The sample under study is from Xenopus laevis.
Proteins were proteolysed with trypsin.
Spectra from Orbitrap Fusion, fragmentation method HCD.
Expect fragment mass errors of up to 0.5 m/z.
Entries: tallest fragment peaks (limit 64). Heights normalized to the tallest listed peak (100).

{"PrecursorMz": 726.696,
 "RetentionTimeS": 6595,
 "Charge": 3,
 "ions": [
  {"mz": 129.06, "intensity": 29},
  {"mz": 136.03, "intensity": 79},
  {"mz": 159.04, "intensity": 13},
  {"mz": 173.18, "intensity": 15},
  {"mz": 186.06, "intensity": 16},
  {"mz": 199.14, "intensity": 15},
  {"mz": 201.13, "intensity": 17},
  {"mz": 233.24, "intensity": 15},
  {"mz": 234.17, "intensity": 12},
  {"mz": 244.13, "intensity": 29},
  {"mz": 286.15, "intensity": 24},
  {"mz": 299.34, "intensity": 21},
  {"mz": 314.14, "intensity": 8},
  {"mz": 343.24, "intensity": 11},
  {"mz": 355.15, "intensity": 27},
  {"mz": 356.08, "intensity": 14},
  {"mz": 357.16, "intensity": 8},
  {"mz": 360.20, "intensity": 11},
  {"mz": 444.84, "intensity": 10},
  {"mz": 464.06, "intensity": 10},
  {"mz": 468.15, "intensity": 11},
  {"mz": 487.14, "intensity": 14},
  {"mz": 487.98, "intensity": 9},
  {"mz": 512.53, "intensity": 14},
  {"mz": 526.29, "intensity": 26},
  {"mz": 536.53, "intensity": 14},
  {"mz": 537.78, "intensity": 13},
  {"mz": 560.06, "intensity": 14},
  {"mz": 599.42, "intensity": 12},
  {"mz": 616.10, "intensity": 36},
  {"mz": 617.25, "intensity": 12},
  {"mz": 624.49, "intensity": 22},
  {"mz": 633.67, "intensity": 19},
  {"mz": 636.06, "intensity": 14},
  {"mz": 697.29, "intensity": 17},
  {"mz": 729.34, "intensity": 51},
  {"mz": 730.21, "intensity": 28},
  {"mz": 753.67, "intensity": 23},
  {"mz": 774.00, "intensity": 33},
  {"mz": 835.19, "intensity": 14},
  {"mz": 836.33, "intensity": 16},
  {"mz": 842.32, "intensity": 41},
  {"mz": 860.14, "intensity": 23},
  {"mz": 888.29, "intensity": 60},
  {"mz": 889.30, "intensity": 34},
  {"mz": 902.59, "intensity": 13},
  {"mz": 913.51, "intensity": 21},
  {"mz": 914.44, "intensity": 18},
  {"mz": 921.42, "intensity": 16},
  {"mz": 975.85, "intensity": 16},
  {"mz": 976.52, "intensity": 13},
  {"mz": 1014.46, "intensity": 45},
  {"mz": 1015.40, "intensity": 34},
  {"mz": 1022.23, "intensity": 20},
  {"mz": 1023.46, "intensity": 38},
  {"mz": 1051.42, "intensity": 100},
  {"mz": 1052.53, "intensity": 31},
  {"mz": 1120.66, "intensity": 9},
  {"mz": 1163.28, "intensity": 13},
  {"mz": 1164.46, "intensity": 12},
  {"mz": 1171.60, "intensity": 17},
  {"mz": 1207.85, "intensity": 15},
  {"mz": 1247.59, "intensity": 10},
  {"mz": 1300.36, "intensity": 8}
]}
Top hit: DLREEMNYITAIIEDQPK
Posterior probability: 99%
PTMs: none
Explained intensity: 53%
Peaks accounted for: y1-H2O = 129.06, imm Y = 136.03, a2 = 201.13, y2 = 244.13, y3-NH3 = 355.15, b7²⁺ = 444.84, y4 = 487.14, b8²⁺ = 526.29, y5 = 616.10, y5 M+1 = 617.25, b10²⁺ = 633.67, y6 = 729.34, y6 M+1 = 730.21, y7 = 842.32, b7 = 888.29, b7 M+1 = 889.30, y8 = 913.51, y9 = 1014.46, y9 M+1 = 1015.40, b8 = 1051.42, b8 M+1 = 1052.53